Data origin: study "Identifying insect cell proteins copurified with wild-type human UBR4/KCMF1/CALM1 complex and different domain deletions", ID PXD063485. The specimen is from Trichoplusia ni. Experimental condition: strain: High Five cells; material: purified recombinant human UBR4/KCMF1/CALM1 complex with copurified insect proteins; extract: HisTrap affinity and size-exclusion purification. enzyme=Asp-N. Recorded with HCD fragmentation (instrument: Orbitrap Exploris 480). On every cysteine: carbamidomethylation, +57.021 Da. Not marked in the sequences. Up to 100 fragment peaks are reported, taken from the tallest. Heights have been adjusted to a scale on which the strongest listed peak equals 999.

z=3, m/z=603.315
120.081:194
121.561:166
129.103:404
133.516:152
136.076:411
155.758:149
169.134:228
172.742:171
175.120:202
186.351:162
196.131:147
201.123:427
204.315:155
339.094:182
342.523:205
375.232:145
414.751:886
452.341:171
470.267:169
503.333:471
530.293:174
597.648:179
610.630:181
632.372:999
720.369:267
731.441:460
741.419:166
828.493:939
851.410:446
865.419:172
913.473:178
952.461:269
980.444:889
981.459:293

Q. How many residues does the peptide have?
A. It has 15 residues.

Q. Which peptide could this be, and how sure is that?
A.
#1 DLFRSTMEPVEKSLR (confidence 99%)

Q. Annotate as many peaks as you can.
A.
- imm. F, 120.081
- y1, 175.120
- a2, 201.123
- y3, 375.232
- y7^2, 414.751
- y8-H2O^2, 470.267
- y4, 503.333
- precursor-NH3^3, 597.648
- y5, 632.372
- b6, 720.369
- y6, 731.441
- y7, 828.493
- b7, 851.410
- a8, 952.461
- b8, 980.444

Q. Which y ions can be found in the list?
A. y1, y3, y4, y5, y6 and y7.